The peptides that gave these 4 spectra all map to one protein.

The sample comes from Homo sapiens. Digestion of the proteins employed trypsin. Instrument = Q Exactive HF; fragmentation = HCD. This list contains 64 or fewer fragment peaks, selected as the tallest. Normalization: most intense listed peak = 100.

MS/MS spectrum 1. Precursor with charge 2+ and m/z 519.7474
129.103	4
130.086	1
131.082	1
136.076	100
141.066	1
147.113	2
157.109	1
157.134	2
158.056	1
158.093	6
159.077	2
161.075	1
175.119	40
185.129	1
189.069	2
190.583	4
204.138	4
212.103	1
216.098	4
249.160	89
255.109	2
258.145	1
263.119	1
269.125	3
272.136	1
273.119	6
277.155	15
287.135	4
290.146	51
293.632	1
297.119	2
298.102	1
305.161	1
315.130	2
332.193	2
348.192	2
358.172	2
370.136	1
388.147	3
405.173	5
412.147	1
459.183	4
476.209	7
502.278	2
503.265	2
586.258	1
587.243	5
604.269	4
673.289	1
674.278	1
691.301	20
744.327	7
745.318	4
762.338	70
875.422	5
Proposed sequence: YIASQADDR
Certainty: very high, 99%
Assigned peaks:
129.103	4	unknown
130.086	1	unknown
131.082	1	internal AS-CO
136.076	100	imm Y
141.066	1	internal AS-H2O
147.113	2	unknown
157.109	1	y1-H2O+
157.134	2	internal IA-CO
158.056	1	unknown
158.093	6	y1-NH3+
159.077	2	internal AS
161.075	1	unknown
175.119	40	y1+
185.129	1	internal IA
189.069	2	unknown
190.583	4	unknown
204.138	4	unknown
212.103	1	unknown
216.098	4	internal SQ
249.160	89	a2+
255.109	2	unknown
258.145	1	unknown
263.119	1	unknown
269.125	3	internal ASQ-H2O
272.136	1	y2-H2O+
273.119	6	y2-NH3+
277.155	15	b2+
287.135	4	internal ASQ
290.146	51	y2+
293.632	1	y5-H2O++
297.119	2	unknown
298.102	1	unknown
305.161	1	unknown
315.130	2	internal QAD
332.193	2	unknown
348.192	2	b3+
358.172	2	internal ASQA
370.136	1	unknown
388.147	3	y3-NH3+
405.173	5	y3+
412.147	1	unknown
459.183	4	y4-NH3+
476.209	7	y4+
502.278	2	unknown
503.265	2	unknown
586.258	1	y5-H2O+
587.243	5	y5-NH3+
604.269	4	y5+
673.289	1	y6-H2O+
674.278	1	y6-NH3+
691.301	20	y6+
744.327	7	y7-H2O+
745.318	4	y7-NH3+
762.338	70	y7+
875.422	5	y8+

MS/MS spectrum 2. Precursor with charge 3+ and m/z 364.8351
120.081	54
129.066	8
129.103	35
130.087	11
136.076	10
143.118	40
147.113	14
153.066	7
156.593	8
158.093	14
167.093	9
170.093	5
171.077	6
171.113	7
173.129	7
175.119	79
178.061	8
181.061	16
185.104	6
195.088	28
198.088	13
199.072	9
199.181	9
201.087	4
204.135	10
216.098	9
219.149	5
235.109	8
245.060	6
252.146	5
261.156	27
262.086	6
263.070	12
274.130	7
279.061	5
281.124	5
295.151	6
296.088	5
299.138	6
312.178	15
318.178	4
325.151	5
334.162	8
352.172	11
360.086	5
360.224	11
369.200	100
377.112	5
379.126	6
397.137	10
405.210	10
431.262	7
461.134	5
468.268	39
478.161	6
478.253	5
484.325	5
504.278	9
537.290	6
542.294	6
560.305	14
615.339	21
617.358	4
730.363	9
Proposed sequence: TNM[+15.9949]DFVGHR
Certainty: very high, 99%
Assigned peaks:
120.081	54	imm F
129.066	8	unknown
129.103	35	unknown
130.087	11	unknown
136.076	10	unknown
143.118	40	unknown
147.113	14	unknown
153.066	7	unknown
156.593	8	y2++
158.093	14	y1-NH3+
167.093	9	internal GH-CO
170.093	5	unknown
171.077	6	unknown
171.113	7	unknown
173.129	7	unknown
175.119	79	y1+
178.061	8	unknown
181.061	16	unknown
185.104	6	y3++
195.088	28	internal GH
198.088	13	b2-H2O+
199.072	9	b2-NH3+
199.181	9	unknown
201.087	4	unknown
204.135	10	unknown
216.098	9	b2+
219.149	5	unknown
235.109	8	unknown
245.060	6	unknown
252.146	5	unknown
261.156	27	unknown
262.086	6	internal NM[+15.9949]
263.070	12	internal M[+15.9949]D
274.130	7	unknown
279.061	5	unknown
281.124	5	unknown
295.151	6	y2-NH3+
296.088	5	unknown
299.138	6	b3-CH4SO+
312.178	15	y2+
318.178	4	unknown
325.151	5	unknown
334.162	8	unknown
352.172	11	y3-NH3+
360.086	5	unknown
360.224	11	unknown
369.200	100	y3+
377.112	5	internal NM[+15.9949]D
379.126	6	unknown
397.137	10	unknown
405.210	10	unknown
431.262	7	unknown
461.134	5	b4-NH3+
468.268	39	y4+
478.161	6	b4+
478.253	5	unknown
484.325	5	unknown
504.278	9	unknown
537.290	6	unknown
542.294	6	unknown
560.305	14	unknown
615.339	21	y5+
617.358	4	unknown
730.363	9	y6+
Likely interfering peptide: GIEAVGGK, charge 2, m/z 365.71; its peaks: y1+ 147.113, b2+ 171.113, y2+ 204.135, y3+ 261.156, y4+ 360.224, y5+ 431.262, y6+ 560.305

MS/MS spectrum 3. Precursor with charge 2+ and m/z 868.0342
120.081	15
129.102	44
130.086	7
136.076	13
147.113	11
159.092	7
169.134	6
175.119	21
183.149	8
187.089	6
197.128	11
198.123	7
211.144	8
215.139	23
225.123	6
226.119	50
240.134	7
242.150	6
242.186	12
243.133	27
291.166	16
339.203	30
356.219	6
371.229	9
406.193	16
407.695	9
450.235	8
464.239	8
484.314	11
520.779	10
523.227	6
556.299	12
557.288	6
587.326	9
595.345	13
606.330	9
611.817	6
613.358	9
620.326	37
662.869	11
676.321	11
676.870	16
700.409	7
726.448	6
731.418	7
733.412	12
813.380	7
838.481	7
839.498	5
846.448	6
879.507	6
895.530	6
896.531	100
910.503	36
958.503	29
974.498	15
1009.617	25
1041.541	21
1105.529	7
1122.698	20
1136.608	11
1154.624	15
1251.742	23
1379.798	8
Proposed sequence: ELLKELLPVIGQNLR
Certainty: very high, 99%
Assigned peaks:
120.081	15	unknown
129.102	44	unknown
130.086	7	unknown
136.076	13	unknown
147.113	11	unknown
159.092	7	unknown
169.134	6	unknown
175.119	21	y1+
183.149	8	unknown
187.089	6	unknown
197.128	11	unknown
198.123	7	unknown
211.144	8	unknown
215.139	23	a2+
225.123	6	b2-H2O+
226.119	50	unknown
240.134	7	unknown
242.150	6	unknown
242.186	12	unknown
243.133	27	b2+
291.166	16	unknown
339.203	30	unknown
356.219	6	b3+
371.229	9	internal LKE
406.193	16	unknown
407.695	9	unknown
450.235	8	unknown
464.239	8	unknown
484.314	11	b4+
520.779	10	unknown
523.227	6	unknown
556.299	12	unknown
557.288	6	unknown
587.326	9	y5+
595.345	13	b5-H2O+
606.330	9	unknown
611.817	6	unknown
613.358	9	b5+
620.326	37	unknown
662.869	11	unknown
676.321	11	unknown
676.870	16	unknown
700.409	7	y6+
726.448	6	unknown
731.418	7	unknown
733.412	12	unknown
813.380	7	unknown
838.481	7	unknown
839.498	5	unknown
846.448	6	unknown
879.507	6	y8-NH3+
895.530	6	unknown
896.531	100	y8+
910.503	36	unknown
958.503	29	unknown
974.498	15	unknown
1009.617	25	y9+
1041.541	21	unknown
1105.529	7	unknown
1122.698	20	y10+
1136.608	11	unknown
1154.624	15	unknown
1251.742	23	y11+
1379.798	8	unknown

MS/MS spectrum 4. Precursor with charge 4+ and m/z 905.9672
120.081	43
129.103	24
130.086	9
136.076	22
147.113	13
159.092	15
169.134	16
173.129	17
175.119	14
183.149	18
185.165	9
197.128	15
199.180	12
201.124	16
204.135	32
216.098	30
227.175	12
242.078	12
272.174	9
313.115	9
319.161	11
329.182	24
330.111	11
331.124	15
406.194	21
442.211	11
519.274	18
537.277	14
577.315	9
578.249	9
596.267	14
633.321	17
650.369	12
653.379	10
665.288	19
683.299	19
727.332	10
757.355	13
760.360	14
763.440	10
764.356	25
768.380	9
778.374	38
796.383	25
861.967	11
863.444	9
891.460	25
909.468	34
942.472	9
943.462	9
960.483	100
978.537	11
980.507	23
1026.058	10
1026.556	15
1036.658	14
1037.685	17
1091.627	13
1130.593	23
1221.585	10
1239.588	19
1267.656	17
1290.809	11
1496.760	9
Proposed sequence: EESLHSILAGSDMTVSQILLTQHGIPVMNLSDGK
Certainty: very high, 99%
Assigned peaks:
120.081	43	unknown
129.103	24	y1-H2O+
130.086	9	y1-NH3+
136.076	22	unknown
147.113	13	y1+
159.092	15	unknown
169.134	16	internal PV-CO
173.129	17	internal SL-CO
175.119	14	unknown
183.149	18	unknown
185.165	9	unknown
197.128	15	internal PV
199.180	12	internal IL-CO
201.124	16	internal SL
204.135	32	y2+
216.098	30	internal SQ
227.175	12	internal IL
242.078	12	unknown
272.174	9	unknown
313.115	9	unknown
319.161	11	y3+
329.182	24	internal SQI
330.111	11	unknown
331.124	15	internal AGSD
406.194	21	y4+
442.211	11	internal PVMN
519.274	18	y5+
537.277	14	unknown
577.315	9	unknown
578.249	9	b5-H2O+
596.267	14	b5+
633.321	17	y6+
650.369	12	unknown
653.379	10	unknown
665.288	19	b6-H2O+
683.299	19	b6+
727.332	10	b14-H2O++
757.355	13	unknown
760.360	14	unknown
763.440	10	unknown
764.356	25	y7+
768.380	9	unknown
778.374	38	b7-H2O+
796.383	25	b7+
861.967	11	y16++
863.444	9	unknown
891.460	25	b8-H2O+
909.468	34	b8+
942.472	9	unknown
943.462	9	y9-NH3+
960.483	100	y9+
978.537	11	unknown
980.507	23	b9+
1026.058	10	y19++
1026.556	15	y19++ iso1
1036.658	14	unknown
1037.685	17	unknown
1091.627	13	unknown
1130.593	23	y11+
1221.585	10	b12-H2O+
1239.588	19	b12+
1267.656	17	y12+
1290.809	11	unknown
1496.760	9	y14+

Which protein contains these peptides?
Protein HIRA (HIRA, P54198).

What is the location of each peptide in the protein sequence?
YIASQADDR (188-196), TNMDFVGHR (260-268), EESLHSILAGSDMTVSQILLTQHGIPVMNLSDGK (810-843), ELLKELLPVIGQNLR (985-999).

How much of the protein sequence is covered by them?
The peptides cover 67 of the 1017 residues, i.e. 7%.